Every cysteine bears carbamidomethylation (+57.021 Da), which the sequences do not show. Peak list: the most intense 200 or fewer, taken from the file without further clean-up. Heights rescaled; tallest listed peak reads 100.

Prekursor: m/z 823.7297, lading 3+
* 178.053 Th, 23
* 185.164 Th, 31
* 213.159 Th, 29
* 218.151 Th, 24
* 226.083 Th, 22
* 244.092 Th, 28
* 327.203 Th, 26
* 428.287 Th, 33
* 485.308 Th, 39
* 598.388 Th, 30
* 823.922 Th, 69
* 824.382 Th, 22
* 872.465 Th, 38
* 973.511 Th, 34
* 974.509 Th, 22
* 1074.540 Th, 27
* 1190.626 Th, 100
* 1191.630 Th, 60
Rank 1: YDGSQVIISNASCTTNCLGPLAK
ID confidence: good, 90%
Molecular formula: C103H169N29O37S2; Matched intensity: 43%; Bond coverage: 6 of 22; From protein: Glyceraldehyde-3-phosphate dehydrogenase (RAM_14220, A0A9R0NVE4); Organism: Amycolatopsis mediterranei; Precursor neutral mass: 2468.167 Da
Fragment assignments: {"185.164": "int. VI-CO", "213.159": "int. VI", "218.151": "y2+", "428.287": "y4+", "485.308": "y5+", "598.388": "y6+", "872.465": "y8+", "973.511": "y9+", "974.509": "y9+ M+1"}

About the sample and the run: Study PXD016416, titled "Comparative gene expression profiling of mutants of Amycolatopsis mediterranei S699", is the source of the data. In terms of species, the sample is from Amycolatopsis mediterranei S699. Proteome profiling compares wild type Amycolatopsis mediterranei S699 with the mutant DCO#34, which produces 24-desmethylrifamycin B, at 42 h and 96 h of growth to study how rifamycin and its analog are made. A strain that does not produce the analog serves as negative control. Sample details: material: cells. enzyme=trypsin. The measurements were made on Q Exactive.